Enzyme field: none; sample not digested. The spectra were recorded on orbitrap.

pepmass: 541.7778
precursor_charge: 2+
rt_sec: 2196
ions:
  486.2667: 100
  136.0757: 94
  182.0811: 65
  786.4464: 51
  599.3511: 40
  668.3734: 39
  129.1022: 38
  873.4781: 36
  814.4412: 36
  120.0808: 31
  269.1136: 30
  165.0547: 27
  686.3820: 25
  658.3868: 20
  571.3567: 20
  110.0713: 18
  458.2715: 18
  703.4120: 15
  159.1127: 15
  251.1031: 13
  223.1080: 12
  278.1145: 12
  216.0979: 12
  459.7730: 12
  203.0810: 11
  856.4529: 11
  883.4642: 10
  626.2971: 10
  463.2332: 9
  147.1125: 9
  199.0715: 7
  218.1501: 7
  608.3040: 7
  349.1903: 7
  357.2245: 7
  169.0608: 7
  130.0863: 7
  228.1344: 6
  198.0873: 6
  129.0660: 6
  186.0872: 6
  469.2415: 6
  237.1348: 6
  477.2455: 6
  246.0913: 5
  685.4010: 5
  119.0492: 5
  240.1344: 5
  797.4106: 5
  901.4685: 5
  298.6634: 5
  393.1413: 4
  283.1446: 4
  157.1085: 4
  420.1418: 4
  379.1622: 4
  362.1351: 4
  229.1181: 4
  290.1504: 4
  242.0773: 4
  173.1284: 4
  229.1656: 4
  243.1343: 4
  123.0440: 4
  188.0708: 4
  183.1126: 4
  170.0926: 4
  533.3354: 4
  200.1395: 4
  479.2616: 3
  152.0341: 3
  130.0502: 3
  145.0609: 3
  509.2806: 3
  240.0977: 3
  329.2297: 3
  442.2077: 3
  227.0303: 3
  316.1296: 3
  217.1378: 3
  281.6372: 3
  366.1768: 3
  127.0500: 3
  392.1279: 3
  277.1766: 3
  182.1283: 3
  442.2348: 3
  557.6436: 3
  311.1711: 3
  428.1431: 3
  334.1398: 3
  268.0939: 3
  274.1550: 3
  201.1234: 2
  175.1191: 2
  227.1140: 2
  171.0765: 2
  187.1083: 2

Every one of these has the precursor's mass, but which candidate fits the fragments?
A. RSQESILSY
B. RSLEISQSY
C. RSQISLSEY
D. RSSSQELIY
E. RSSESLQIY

Answer: B

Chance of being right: 0.99
Fragment matches: Y immonium = 136.08, internal SL-CO = 173.13, y1 = 182.08, internal SL-H2O = 183.11, internal SQ-H2O = 198.09, internal SL = 201.12, internal SQ = 216.10, b2-NH3 = 227.11, internal LE = 243.13, y2-H2O = 251.10, y2 = 269.11, a3 = 329.23, b3 = 357.22, y3-H2O = 379.16, b8-H2O++ = 442.23, a4 = 458.27, b4-NH3 = 469.24, b4 = 486.27, a5 = 571.36, b5 = 599.35, a6 = 658.39, b6-H2O = 668.37, b6 = 686.38, a7 = 786.45, b7-NH3 = 797.41, b7 = 814.44, a8 = 873.48, b8-H2O = 883.46, b8 = 901.47